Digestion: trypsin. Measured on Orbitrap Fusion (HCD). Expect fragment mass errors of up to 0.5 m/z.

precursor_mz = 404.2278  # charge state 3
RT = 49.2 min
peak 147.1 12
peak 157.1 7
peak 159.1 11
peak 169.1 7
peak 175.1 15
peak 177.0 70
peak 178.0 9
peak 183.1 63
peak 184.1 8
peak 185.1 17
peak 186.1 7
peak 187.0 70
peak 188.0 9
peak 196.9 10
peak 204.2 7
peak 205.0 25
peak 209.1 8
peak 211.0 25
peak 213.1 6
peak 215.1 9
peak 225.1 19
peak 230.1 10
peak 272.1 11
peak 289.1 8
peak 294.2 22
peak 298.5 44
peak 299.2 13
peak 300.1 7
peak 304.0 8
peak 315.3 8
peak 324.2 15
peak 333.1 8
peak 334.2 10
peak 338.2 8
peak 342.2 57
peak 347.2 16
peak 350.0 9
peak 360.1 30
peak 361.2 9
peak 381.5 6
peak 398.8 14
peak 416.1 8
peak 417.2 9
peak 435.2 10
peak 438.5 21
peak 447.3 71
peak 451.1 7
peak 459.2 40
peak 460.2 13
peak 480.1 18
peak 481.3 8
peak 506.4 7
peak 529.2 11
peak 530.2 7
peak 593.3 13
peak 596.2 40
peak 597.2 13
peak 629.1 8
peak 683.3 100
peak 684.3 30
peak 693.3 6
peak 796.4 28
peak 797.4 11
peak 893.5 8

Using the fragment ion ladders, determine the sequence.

The neutral mass of the precursor (m/z 404.2278, 3+) is 1209.662 Da.

y series, C-terminal end first, starting from the mass of water plus a proton (19.018):
y1 175.1: +156.1 = R
y2 289.1: +114.0 = N
y3 360.1: +71.0 = A
y4 459.2: +99.1 = V
y5 596.2: +137.0 = H
y6 683.3: +87.1 = S
y7 796.4: +113.1 = L/I
y8 893.5: +97.1 = P
Last y ion to whole peptide (MH+): 317.2 = a gap consistent with M + W

Reading, N- to C-terminus: <317.2>PLSHVANR (unresolved stretches are given as masses). Each L may be isoleucine.

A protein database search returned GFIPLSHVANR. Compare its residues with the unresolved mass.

GFI accounts for the 317.2 gap (calc. 317.174).
Peptide mass: 1209.662 Da (calculated).

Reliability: 0.99
Fragment assignments:
157.1,y1-H2O
175.1,y1
177.0,a2
187.0,b2-H2O
205.0,b2
230.1,y4^2+
272.1,y2-NH3
289.1,y2
298.5,y5^2+ or y8^3+
333.1,y6-H2O^2+
342.2,y6^2+
360.1,y3
361.2,y3 isotope
398.8,y7^2+
417.2,b8-H2O^2+
447.3,y8^2+
459.2,y4
460.2,y4 isotope
596.2,y5
597.2,y5 isotope
683.3,y6
684.3,y6 isotope
796.4,y7
797.4,y7 isotope
893.5,y8